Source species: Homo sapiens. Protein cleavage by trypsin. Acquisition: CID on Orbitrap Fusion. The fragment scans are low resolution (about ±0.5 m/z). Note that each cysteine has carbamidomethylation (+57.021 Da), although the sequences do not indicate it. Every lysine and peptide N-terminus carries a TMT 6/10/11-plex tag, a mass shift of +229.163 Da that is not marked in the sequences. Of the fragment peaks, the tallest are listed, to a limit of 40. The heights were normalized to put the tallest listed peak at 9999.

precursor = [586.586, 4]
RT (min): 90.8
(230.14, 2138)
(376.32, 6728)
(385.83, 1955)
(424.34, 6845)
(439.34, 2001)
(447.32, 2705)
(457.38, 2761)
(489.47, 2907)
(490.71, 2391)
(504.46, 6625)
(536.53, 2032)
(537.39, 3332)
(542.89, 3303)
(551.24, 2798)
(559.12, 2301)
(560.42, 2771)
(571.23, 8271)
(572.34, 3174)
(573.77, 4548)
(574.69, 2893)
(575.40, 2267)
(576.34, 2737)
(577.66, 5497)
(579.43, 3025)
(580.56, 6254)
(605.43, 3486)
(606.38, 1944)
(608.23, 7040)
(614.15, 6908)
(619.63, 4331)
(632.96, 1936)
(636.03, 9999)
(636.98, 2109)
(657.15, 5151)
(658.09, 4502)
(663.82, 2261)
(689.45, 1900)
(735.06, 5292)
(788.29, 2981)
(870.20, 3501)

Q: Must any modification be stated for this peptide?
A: No modification to report.

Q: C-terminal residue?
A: Lysine [K].

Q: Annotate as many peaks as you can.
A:
- 376.32: y1
- 447.32: y2
- 504.46: y3
- 605.43: y4
- 537.39: y10^2+
- 457.38: b5^2+
- 636.03: b6^2+
- 542.89: b11^3+
- 870.20: b12^2+
- 580.56: b12^3+
- 614.15: b13^3+

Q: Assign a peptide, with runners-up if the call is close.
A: LCCLHKPGGSGLTGAK
Certainty: confident
Other contenders: none in contention

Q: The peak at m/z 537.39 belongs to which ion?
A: The peak at m/z 537.39 belongs to y10^2+, i.e. the last 10 residues (PGGSGLTGAK), charge 2+.